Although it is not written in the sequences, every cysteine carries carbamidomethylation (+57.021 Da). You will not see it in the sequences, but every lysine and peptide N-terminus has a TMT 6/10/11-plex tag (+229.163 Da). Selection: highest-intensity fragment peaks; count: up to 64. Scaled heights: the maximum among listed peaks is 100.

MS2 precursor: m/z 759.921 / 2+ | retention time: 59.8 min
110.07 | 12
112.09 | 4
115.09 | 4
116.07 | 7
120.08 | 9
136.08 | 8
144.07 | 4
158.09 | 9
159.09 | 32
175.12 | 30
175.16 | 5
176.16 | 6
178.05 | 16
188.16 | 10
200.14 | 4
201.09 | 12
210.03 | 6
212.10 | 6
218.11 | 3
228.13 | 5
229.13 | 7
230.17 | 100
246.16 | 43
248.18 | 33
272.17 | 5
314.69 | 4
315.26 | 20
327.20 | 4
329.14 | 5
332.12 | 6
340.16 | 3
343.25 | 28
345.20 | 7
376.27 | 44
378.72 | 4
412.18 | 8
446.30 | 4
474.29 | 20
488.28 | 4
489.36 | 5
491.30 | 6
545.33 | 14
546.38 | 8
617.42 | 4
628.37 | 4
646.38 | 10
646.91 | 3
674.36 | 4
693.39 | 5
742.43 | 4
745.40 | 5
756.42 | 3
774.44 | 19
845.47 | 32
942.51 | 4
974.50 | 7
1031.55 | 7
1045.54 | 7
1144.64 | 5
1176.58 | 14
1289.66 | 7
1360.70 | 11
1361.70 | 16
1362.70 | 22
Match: LMATQAWLEAR (0.99)
Modified residues: only the fixed ones | Formula: C65[13C]4H112N17[15N]O18S | Explained intensity: 58% | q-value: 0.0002 | Neutral mass: 1517.827 Da | Stretches of unproven order: none
Identified fragments: {"intact tag": 230.17, "y2": 246.16, "b6": 845.47, "immonium W": 159.09, "y1": 175.12, "b1": 343.25, "b2": 474.29, "a1": 315.26, "b5": 774.44, "y10": 1176.58, "b3": 545.33, "int. EA": 201.09, "b4": 646.38, "y1-NH3": 158.09, "y9": 1045.54, "y2-NH3": 229.13, "b7": 1031.55, "y8": 974.50, "b8": 1144.64, "y6": 745.40, "b4-H2O": 628.37, "y4": 488.28, "a2": 446.30, "y5": 674.36, "immonium R-NH3": 112.09, "b5-H2O": 756.42}

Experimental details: The protease used was trypsin.